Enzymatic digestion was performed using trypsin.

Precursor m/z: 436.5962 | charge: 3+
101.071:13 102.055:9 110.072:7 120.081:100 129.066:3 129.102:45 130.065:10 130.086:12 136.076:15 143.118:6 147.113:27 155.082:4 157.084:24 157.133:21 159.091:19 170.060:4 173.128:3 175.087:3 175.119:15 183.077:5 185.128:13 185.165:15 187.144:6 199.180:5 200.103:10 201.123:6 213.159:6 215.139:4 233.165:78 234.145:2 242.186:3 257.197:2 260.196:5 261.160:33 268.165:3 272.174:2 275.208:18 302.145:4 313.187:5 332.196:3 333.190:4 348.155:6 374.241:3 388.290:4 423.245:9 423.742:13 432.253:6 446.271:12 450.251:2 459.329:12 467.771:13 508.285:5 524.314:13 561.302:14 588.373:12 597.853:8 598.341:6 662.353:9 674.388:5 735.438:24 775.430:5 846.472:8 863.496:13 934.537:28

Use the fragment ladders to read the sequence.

For the precursor at m/z 436.5962 in charge state 3+, the neutral mass is 1306.767 Da.

y ladder, read from the C-terminal end, beginning with water plus a proton (19.018):
y1 147.113: +128.095 = K
y2 275.208: +128.095 = K
y3 388.290: +113.082 = L/I
y4 459.329: +71.039 = A
y5 588.373: +129.044 = E
y6 735.438: +147.065 = F
y7 863.496: +128.058 = Q
y8 934.537: +71.041 = A
MH+ minus the last y ion: 373.24 = a gap (residues unknown)

b-ion series, N-terminus onward, starting at 1.007 (a proton):
b2 261.160: +260.153 = maybe F + L/I; order not shown
b3 374.241: +113.081 = L/I

These steps get as far as {260.153}LAQFEALKK, leaving the gaps open. I and L are not distinguished.

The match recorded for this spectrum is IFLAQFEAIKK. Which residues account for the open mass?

The gap of 260.153 is IF, calculated 260.152.
The whole peptide comes to 1306.765 Da, against 1306.767 measured.

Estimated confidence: 99%
Assignments:
| m/z | ion |
|---|---|
| 147.113 | y1 |
| 275.208 | y2 |
| 388.290 | y3 |
| 459.329 | y4 |
| 588.373 | y5 |
| 735.438 | y6 |
| 863.496 | y7 |
| 432.253 | y7++ |
| 934.537 | y8 |
| 467.771 | y8++ |
| 524.314 | y9++ |
| 597.853 | y10++ |
| 261.160 | b2 |
| 374.241 | b3 |
| 129.102 | y1-H2O |
| 130.086 | y1-NH3 |
| 257.197 | y2-H2O |
| 846.472 | y7-NH3 |
| 423.245 | y7-H2O++ |
| 423.742 | y7-NH3++ |
| 233.165 | a2 |
| 157.133 | internal-LA-CO |
| 185.128 | internal-LA |
| 200.103 | internal-AQ |
| 242.186 | internal-IK |
| 313.187 | internal-LAQ |
| 332.196 | internal-FLA |
| 348.155 | internal-FEA |
| 101.071 | imm. Q |
| 102.055 | imm. E |
| 120.081 | imm. F |